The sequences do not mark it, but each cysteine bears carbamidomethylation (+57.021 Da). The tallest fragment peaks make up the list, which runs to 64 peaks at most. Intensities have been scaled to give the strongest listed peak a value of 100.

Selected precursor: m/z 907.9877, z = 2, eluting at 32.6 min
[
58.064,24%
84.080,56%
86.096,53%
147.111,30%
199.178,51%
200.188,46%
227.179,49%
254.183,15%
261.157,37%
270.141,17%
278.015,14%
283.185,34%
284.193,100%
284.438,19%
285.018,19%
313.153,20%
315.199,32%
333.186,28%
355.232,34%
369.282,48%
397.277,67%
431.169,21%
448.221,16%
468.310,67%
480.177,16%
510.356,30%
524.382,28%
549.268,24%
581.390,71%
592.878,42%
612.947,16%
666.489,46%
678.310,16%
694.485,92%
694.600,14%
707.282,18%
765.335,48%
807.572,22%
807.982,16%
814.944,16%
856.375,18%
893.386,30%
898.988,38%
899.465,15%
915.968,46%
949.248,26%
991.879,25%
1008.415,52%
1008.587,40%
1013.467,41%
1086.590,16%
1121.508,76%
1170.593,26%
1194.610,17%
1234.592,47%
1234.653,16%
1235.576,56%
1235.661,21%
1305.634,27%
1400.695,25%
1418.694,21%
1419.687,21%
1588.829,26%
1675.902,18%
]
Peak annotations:
  147.111 y1
  333.186 y2
  448.221 y3
  549.268 y4
  678.310 y5
  765.335 y6
  893.386 y7
  1008.415 y8
  1121.508 y9
  1234.592 y10
  1305.634 y11
  1418.694 y12
  1588.829 y14
  227.179 b2
  284.193 b3
  397.277 b4
  510.356 b5
  694.485 b7
  807.572 b8
  1400.695 y12-H2O
  199.178 a2
  369.282 a4
  666.489 a7
  898.988 prec-H2O^2
  355.232 int(GILA)
  84.080 imm(K-NH3)
  86.096 imm(L/I)
  1419.687 y12 isotope
Call: ILGILALIDQSETDWK, 90%
PTMs: none
Chemical formula: C83H135N19O26
Monoisotopic mass: 1813.9826 Da
Error: -12.0 ppm
Share of listed intensity explained: 54%
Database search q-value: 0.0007
Neutral mass: 1813.961 Da

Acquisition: The sample originates from Equus caballus. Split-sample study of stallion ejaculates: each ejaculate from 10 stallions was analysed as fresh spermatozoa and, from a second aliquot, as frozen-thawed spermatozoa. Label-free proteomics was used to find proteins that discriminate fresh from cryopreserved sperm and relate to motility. The protease used was trypsin. Fragmentation | CID.